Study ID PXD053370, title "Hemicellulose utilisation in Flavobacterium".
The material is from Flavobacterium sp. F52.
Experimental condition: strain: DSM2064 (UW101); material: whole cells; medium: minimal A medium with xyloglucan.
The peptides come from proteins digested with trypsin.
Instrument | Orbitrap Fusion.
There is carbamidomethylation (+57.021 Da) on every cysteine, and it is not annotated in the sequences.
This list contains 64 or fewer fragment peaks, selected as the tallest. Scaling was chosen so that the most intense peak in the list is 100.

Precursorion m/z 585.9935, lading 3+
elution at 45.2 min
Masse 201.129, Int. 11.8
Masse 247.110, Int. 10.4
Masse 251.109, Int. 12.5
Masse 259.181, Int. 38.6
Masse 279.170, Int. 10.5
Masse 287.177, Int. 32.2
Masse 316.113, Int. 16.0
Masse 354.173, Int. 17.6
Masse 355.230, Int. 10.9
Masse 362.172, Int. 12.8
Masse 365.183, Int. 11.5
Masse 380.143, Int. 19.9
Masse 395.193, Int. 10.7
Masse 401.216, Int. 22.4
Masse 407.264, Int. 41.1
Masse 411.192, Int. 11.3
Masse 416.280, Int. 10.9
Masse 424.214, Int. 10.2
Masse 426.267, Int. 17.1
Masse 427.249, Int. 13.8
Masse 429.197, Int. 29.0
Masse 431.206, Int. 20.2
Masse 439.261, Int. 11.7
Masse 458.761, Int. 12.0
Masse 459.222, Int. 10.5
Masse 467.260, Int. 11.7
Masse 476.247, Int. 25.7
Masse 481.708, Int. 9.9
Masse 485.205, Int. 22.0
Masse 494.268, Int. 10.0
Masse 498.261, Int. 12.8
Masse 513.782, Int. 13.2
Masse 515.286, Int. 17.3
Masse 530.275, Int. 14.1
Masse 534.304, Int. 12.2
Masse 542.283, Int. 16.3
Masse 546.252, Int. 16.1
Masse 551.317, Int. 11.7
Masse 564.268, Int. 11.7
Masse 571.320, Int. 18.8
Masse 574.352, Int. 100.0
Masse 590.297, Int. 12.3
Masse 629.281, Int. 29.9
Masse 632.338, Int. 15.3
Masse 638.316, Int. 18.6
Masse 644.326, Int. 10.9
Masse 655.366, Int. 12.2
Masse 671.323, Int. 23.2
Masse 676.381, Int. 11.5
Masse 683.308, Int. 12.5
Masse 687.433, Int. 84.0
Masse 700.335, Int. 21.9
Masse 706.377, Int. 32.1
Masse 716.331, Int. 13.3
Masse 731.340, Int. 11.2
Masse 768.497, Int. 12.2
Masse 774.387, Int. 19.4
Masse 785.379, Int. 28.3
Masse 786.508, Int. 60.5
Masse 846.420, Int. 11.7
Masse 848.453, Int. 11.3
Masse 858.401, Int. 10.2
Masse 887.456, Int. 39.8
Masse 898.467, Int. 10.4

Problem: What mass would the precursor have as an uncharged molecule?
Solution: The calculation (m/z − 1.00728) × 3 returns 1754.959 Da.

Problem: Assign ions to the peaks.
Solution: 416.280 [y4]; 574.352 [y6]; 687.433 [y7]; 786.508 [y8]; 316.113 [b3]; 429.197 [b4]; 542.283 [b5]; 671.323 [b6]; 279.170 [y6-NH3^2+]; 768.497 [y8-H2O]; 411.192 [b4-H2O]

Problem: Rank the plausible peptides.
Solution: GEEILEADIVLSAVGIK
Match probability: 99%
Alternatives: nothing close